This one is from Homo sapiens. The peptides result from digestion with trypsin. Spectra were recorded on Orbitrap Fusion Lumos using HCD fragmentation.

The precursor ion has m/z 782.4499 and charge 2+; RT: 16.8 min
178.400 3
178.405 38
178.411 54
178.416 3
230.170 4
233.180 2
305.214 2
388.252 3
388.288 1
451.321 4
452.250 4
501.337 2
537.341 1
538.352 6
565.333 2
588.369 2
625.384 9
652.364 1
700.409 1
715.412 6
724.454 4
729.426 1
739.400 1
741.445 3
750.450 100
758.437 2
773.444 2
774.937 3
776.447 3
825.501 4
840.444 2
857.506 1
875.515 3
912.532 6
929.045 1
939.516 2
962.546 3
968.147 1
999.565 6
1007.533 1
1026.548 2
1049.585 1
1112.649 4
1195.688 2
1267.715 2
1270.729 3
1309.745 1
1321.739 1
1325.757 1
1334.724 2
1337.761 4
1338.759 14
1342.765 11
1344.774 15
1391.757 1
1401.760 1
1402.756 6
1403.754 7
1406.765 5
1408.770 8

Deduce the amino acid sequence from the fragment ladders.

The neutral mass calculated from the precursor m/z 782.4499 and charge 2+ is 1562.885 Da.

y-ion ladder, read starting at the C-terminus, from H2O plus a proton (19.018):
y1 451.321: +432.303 = K(+304.21)
y2 538.352: +87.031 = S
y3 625.384: +87.032 = S
y4 724.454: +99.070 = V
y5 825.501: +101.047 = T
y6 912.532: +87.031 = S
y7 999.565: +87.033 = S
y8 1112.649: +113.084 = L/I
The gap from the last y ion to the whole peptide (MH+) is 451.24, which corresponds to M(+15.99) with the terminal +304.21

b series | from N-terminus | start H+ (1.007):
b1 452.250: +451.243 = M(+15.99) with the terminal +304.21
b2 565.333: +113.083 = L/I
b3 652.364: +87.031 = S
b4 739.400: +87.036 = S
b5 840.444: +101.044 = T
b6 939.516: +99.072 = V
b7 1026.548: +87.032 = S
Final b -> MH+ less water: 519.33 = a gap that fits K(+304.21) + S (order open)

So the match is (+304.21)-M(+15.99)LSSTVSSK(+304.21), and its mass works out to 1562.883 Da. The ladders do not distinguish L from I.

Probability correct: 99%
Fragment annotation: whole tag at 305.214; y1 at 451.321; b1 at 452.250; b2-CH4SO at 501.337; a2 at 537.341; y2 at 538.352; b2 at 565.333; b3-CH4SO at 588.369; y3 at 625.384; b3 at 652.364; y4 at 724.454; b4 at 739.400; precursor-CH4SO++ at 750.450; precursor-H2O++ at 773.444; b5-CH4SO at 776.447; y5 at 825.501; b5 at 840.444; b6-CH4SO at 875.515; y6 at 912.532; b6 at 939.516; b7-CH4SO at 962.546; y7 at 999.565; b7 at 1026.548; b8-CH4SO at 1049.585; y8 at 1112.649